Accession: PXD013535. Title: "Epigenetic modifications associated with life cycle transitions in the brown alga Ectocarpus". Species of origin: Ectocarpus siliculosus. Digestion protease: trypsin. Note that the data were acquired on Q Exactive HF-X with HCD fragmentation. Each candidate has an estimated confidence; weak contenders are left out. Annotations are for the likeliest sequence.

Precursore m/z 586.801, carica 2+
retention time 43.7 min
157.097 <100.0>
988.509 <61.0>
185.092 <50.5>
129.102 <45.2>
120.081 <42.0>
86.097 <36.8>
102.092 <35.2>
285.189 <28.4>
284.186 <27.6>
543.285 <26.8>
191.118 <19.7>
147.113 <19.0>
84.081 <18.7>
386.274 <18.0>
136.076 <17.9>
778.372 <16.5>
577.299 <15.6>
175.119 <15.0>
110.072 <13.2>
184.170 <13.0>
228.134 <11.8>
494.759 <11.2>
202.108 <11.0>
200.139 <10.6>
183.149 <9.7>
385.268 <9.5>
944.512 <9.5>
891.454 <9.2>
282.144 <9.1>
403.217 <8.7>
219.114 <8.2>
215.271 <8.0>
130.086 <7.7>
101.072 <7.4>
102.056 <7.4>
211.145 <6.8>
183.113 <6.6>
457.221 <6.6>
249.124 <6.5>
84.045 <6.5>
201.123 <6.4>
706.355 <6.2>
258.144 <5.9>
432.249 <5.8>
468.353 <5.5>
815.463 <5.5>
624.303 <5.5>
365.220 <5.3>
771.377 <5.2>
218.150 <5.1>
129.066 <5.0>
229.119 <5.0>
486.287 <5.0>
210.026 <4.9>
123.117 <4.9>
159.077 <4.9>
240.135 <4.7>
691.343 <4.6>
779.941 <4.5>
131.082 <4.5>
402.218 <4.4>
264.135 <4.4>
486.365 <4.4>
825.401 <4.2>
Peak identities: imm. K-NH3 = 84.08 | imm. L/I = 86.10 | imm. F = 120.08 | y1-H2O = 129.10 | y1-NH3 = 130.09 | y1 = 147.11 | a2 = 157.10 | int PL-CO = 183.15 | b2 = 185.09 | int FA-CO = 191.12 | y2-H2O = 200.14 | y2-NH3 = 201.12 | int PL = 211.15 | y2 = 218.15 | int FA = 219.11 | b3-H2O = 264.14 | b3 = 282.14 | y3 = 365.22 | y9^2 = 494.76 | y10^2 = 543.29 | y5 = 577.30 | int PLSNPD = 624.30 | y6 = 691.34 | y7 = 778.37 | y8 = 891.45 | y9 = 988.51
Sequences that fit:
1. SPPLSNPDFAK | near certain
Explained intensity: 61%